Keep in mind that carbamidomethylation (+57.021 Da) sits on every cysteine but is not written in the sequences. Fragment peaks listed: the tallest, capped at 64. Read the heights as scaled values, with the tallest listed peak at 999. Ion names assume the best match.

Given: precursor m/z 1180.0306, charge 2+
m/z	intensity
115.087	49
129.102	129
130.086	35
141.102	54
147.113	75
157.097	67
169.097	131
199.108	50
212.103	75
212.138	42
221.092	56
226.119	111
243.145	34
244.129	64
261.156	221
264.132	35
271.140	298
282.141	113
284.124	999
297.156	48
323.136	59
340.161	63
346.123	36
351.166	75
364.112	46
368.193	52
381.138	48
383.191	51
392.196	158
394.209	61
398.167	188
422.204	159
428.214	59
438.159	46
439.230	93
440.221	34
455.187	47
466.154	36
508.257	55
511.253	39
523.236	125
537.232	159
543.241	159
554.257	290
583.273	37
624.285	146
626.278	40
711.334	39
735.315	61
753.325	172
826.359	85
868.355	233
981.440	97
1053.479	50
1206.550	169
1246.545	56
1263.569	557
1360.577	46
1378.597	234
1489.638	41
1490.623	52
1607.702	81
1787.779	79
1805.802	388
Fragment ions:
* 147.113 = y1 +K
* 261.156 = y2 +N
* 392.196 = y3 +M
* 523.236 = y4 +M
* 624.285 = y5 +T
* 753.325 = y6 +E
* 868.355 = y7 +D
* 981.440 = y8 +I
* 1206.550 = y10 +PQ
* 1263.569 = y11 +G
* 1607.702 = y14 +TQN(+0.98)
* 1805.802 = y16 +PT
* 157.097 = b2 +VG
* 271.140 = b3 +N
* 368.193 = b4 +P
* 439.230 = b5 +A
* 554.257 = b6 +D
* 130.086 = y1-NH3
* 244.129 = y2-NH3
* 735.315 = y6-H2O
* 1246.545 = y11-NH3
* 1360.577 = y12-H2O
* 1489.638 = y13-NH3
* 1787.779 = y16-H2O
* 351.166 = b4-NH3
* 422.204 = b5-NH3
* 537.232 = b6-NH3
* 129.102 = a2
* 243.145 = a3
* 141.102 = internal-PA-CO
* 169.097 = internal-PA
* 199.108 = internal-PT
* 212.103 = internal-NP
* 226.119 = internal-PQ
* 284.124 = internal-PAD
* 340.161 = internal-GNPA
* 346.123 = internal-DET
* 398.167 = internal-NPAD
* 428.214 = internal-PTTQ
* 543.241 = internal-PTTQN(+0.98)
* 583.273 = internal-PQIDE
Potential peptides:
#1 VGNPADPTTQN(+0.98)GPQIDETMMNK [0.99]
Molecular formula: C96H155N27O38S2
Monoisotopic mass: 2358.0468 Da
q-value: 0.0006
Precursor neutral mass: 2358.047 Da
Residues whose order the peaks leave open: V1-G2, P7-T8, T9-N11, P13-Q14

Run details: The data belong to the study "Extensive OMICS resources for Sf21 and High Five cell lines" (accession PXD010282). Organisms in this study: Spodoptera frugiperda and Trichoplusia ni. Sample details: strain: Sf21; material: cells; extract: tryptic peptides, high pH reversed-phase prefractionated; method: MaxQuant Andromeda peak list, HCD FTMS. Proteolytic enzyme: trypsin. The software merged each recognised isotope cluster into one peak at charge 1.